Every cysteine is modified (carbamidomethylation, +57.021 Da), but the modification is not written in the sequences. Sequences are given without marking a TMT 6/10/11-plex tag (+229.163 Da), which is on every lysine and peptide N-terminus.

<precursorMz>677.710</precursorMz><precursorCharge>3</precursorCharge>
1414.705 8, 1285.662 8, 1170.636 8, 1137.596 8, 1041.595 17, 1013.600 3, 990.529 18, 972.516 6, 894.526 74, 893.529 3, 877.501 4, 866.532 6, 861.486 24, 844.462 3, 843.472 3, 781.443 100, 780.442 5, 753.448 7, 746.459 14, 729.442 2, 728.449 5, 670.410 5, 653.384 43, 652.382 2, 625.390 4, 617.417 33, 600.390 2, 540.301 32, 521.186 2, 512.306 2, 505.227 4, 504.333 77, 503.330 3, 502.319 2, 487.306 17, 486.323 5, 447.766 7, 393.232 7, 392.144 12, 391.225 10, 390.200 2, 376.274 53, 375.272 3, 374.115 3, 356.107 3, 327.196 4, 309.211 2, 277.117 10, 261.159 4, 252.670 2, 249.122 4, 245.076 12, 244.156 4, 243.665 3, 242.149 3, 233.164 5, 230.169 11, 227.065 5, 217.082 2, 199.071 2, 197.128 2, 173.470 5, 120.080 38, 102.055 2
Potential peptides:
1. YFIQLFEDELQK | 99%
PTMs: only the fixed ones
Monoisotopic mass: 2030.1130 Da
Matched intensity: 92%
Cleavages seen: 11 of 11
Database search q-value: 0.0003
Source protein: Tyrosinase copper-binding domain-containing protein (CTHT_0018720, G0S2W4)
Protein positions: 129-140
Precursor neutral mass: 2030.108 Da
Annotation:
m/z 376.274: y1 +K
m/z 504.333: y2 +Q
m/z 252.670: y2 2+
m/z 617.417: y3 +L
m/z 309.211: y3 2+
m/z 746.459: y4 +E
m/z 861.486: y5 +D
m/z 990.529: y6 +E
m/z 1137.596: y7 +F
m/z 393.232: b1 +Y
m/z 540.301: b2 +F
m/z 653.384: b3 +I
m/z 781.443: b4 +Q
m/z 894.526: b5 +L
m/z 1041.595: b6 +F
m/z 1170.636: b7 +E
m/z 1285.662: b8 +D
m/z 1414.705: b9 +E
m/z 486.323: y2-H2O
m/z 487.306: y2-NH3
m/z 244.156: y2-NH3 2+
m/z 600.390: y3-NH3
m/z 728.449: y4-H2O
m/z 843.472: y5-H2O
m/z 844.462: y5-NH3
m/z 972.516: y6-H2O
m/z 877.501: b5-NH3
m/z 512.306: a2
m/z 625.390: a3
m/z 753.448: a4
m/z 866.532: a5
m/z 1013.600: a6
m/z 217.082: int(ED-CO)
m/z 227.065: int(ED-H2O)
m/z 233.164: int(FI-CO)
m/z 242.149: int(IQ)
m/z 245.076: int(ED)
m/z 249.122: int(FE-CO)
m/z 261.159: int(FI)
m/z 277.117: int(FE)
m/z 390.200: int(LFE)
m/z 392.144: int(FED)
m/z 505.227: int(LFED)
m/z 521.186: int(FEDE)
m/z 102.055: E immonium
m/z 120.080: F immonium
m/z 230.169: tag ion

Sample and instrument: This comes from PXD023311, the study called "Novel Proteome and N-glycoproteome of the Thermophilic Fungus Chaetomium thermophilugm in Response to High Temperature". The origin of the sample is Thermochaetoides thermophila. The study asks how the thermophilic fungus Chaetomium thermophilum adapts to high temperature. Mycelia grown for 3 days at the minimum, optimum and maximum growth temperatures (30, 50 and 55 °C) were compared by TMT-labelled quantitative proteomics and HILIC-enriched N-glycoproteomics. Sample conditions: strain: CGMCC 3.17990; material: mycelium; medium: CCM medium; time: 3 days growth; temperature: 30, 50 and 55 °C mixed in one TMT set; fraction: 7. Cleavage enzyme: trypsin. The fragmentation method was HCD, and the measurements were made on Q Exactive Plus.